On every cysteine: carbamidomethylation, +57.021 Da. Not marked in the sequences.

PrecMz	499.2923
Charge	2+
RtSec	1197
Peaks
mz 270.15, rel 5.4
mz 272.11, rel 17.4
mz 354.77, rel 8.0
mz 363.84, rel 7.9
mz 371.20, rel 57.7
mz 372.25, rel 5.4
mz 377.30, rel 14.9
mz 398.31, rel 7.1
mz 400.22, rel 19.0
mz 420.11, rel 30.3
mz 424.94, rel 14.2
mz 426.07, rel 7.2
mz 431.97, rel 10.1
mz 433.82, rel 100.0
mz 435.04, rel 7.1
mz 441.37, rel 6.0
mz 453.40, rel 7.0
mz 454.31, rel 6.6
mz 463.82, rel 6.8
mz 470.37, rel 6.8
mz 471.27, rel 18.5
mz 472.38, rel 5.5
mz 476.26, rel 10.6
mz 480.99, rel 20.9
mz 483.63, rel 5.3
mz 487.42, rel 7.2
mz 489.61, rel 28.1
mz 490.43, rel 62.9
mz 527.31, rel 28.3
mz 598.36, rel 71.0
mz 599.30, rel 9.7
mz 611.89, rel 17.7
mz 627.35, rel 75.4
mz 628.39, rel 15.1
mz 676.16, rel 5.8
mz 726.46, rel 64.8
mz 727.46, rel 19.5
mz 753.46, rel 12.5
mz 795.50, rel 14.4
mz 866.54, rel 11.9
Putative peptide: TGLQARPAAL, probability 99%
Modifications: none | Calculated monoisotopic mass: 996.5716 Da | Mass error: -1.6 ppm | Matched intensity: 75% | Bonds covered: 7 of 9 | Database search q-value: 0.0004 | Protein match: HPr-like protein Crh (crh, O06976) | Protein's organism: Bacillus subtilis | Observed mass: 996.570 Da | Residues the ladder does not order: T1-G2, P7-A8
Identified fragments:
b3	272.11
y7^2+	363.84
y4	371.20
b8^2+	398.31
b4	400.22
y8^2+	420.11
b9^2+	433.82
b5	471.27
b5 M+1	472.38
parent-H2O^2+	490.43
y5	527.31
y6	598.36
y6 M+1	599.30
b6	627.35
b6 M+1	628.39
y7	726.46
y7 M+1	727.46
b8	795.50
b9	866.54

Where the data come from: Sample origin: Bacillus subtilis subsp. subtilis str. 168. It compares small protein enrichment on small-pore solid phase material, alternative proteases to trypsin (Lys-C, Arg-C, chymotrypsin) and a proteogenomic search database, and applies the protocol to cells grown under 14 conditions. Experimental condition: strain: 168 trp+; material: cells (intracellular proteins); extract: Lys-C digest; method: LTQ Orbitrap Elite, CID. The digestion used trypsin. Fragmentation: CID. The fragment scans are low resolution (about ±0.5 m/z).